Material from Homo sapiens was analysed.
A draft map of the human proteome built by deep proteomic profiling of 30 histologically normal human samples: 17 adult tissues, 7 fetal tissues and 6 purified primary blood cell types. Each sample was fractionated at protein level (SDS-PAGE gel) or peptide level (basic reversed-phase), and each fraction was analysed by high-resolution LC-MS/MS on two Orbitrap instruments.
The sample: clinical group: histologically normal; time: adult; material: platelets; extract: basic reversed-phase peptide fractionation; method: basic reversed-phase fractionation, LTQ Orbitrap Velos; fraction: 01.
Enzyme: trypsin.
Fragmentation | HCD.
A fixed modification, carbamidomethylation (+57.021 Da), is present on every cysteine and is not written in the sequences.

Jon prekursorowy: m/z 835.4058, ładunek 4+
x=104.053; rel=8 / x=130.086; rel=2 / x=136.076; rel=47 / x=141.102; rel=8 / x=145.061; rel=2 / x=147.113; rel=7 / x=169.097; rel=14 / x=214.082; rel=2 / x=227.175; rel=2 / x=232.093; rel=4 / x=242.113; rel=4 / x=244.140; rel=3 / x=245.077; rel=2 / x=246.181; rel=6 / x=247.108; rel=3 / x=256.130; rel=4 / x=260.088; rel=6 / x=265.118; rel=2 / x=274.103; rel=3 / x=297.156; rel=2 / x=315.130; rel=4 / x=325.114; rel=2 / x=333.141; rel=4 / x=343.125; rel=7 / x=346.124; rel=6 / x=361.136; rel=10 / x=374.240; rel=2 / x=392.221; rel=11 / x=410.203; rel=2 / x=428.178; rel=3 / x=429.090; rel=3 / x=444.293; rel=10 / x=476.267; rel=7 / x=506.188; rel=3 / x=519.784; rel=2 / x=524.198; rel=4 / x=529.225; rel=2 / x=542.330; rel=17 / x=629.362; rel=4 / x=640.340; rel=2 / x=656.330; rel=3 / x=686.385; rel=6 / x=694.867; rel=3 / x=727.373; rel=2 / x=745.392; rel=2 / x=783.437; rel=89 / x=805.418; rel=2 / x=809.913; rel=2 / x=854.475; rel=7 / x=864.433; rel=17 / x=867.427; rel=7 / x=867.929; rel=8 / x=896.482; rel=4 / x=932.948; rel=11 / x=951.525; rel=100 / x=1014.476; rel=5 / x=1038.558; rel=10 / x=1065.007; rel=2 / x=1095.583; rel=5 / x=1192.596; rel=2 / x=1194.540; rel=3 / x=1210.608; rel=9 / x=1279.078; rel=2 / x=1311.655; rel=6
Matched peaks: 951.525 y10, 783.437 y8, 136.076 immonium Y, 542.330 y5, 864.433 b8, 169.097 internal PA, 932.948 b17(2+), 392.221 y8(2+), 1038.558 y11, 361.136 internal TN[+0.9840]GS, 1210.608 y13, 867.929 b16(2+) M+1, 141.102 internal PA-28, 104.053 immonium M, 147.113 y1, 854.475 y9, 867.427 b16(2+), 476.267 y10(2+), 686.385 y7, 246.181 y2, 346.124 internal TED, 260.088 internal N[+0.9840]GS, 1311.655 y14, 1095.583 y12, 1014.476 b18(2+), 256.130 internal SPA, 629.362 y6, 242.113 internal GSP, 247.108 internal YT-18, 656.330 y14(2+), 1194.540 b22(2+), 694.867 b13(2+), 274.103 internal TN[+0.9840]G, 244.140 b2, 519.784 y11(2+), 410.203 internal PAPGS, 245.077 internal ED, 145.061 internal GS, 297.156 internal PAQ, 130.086 y1-17, 745.392 b14(2+), 1192.596 y13-18, 727.373 b7, 809.913 b15(2+), 374.240 y3, 265.118 internal YT, 1065.007 b19(2+), 640.340 b6
Match: SRPEAVSHPLNTVTEDMYTN[+0.9840]GSPAPGSPAQVK [99%]
Modifications: deamidation on N20
Chemical formula: C142H224N40O51S
Calculated monoisotopic mass: 3337.5885 Da
Bond coverage: 22 of 31
Source protein: 55 kDa erythrocyte membrane protein (MPP1, Q00013)
Taxon: Homo sapiens
Measured neutral mass: 3337.594 Da
Order not shown by the fragments: S1-R2, P3-V6, P9-V13, P28-A29